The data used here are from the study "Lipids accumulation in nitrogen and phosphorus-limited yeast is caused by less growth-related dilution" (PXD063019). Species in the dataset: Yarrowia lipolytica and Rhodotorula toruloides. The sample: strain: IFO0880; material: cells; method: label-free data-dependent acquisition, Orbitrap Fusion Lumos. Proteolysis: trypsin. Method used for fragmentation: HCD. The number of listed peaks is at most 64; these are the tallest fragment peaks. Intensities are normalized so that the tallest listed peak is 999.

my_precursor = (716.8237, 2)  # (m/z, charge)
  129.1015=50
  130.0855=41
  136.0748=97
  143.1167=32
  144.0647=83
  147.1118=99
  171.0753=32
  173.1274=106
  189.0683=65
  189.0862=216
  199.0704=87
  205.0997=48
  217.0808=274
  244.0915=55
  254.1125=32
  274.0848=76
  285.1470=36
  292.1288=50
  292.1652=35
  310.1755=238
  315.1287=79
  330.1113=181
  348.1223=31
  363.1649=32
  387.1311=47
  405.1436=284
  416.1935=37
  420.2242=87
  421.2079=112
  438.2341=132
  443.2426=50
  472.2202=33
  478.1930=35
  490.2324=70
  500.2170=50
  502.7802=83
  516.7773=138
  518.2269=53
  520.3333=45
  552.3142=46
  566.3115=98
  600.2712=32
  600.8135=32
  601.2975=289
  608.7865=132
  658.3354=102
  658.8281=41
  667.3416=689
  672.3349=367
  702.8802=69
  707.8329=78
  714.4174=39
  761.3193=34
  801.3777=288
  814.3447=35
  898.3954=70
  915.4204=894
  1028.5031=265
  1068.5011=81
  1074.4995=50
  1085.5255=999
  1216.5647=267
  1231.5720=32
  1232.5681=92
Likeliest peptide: DTMGLNEAYQYK
Confidence: 99%
Modifications: none; Precursor error: -0.8 ppm; Matched intensity: 74%; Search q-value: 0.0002; Neutral mass: 1431.633 Da; Stretches of unproven order: D1-T2
Peak identities: y1 at 147.11, y2 at 310.18, y3 at 438.23, y4 at 601.30, y5 at 672.33, y6 at 801.38, y7 at 915.42, y8 at 1028.50, y9 at 1085.53, y10 at 1216.56, y10^2 at 608.79, b2 at 217.08, b3 at 348.12, b4 at 405.14, b5 at 518.23, b7 at 761.32, y1-H2O at 129.10, y1-NH3 at 130.09, y2-H2O at 292.17, y3-H2O at 420.22, y3-NH3 at 421.21, y7-NH3 at 898.40, y9-NH3 at 1068.50, y10-NH3^2 at 600.27, b2-H2O at 199.07, b3-H2O at 330.11, b4-H2O at 387.13, b5-H2O at 500.22, b8-H2O at 814.34, a2 at 189.09, a5 at 490.23, int MG at 189.07, int NE at 244.09, int YQ at 292.13, int NEA at 315.13, int AYQ at 363.16, int MGLN at 416.19, int NEAY at 478.19, imm(Y) at 136.07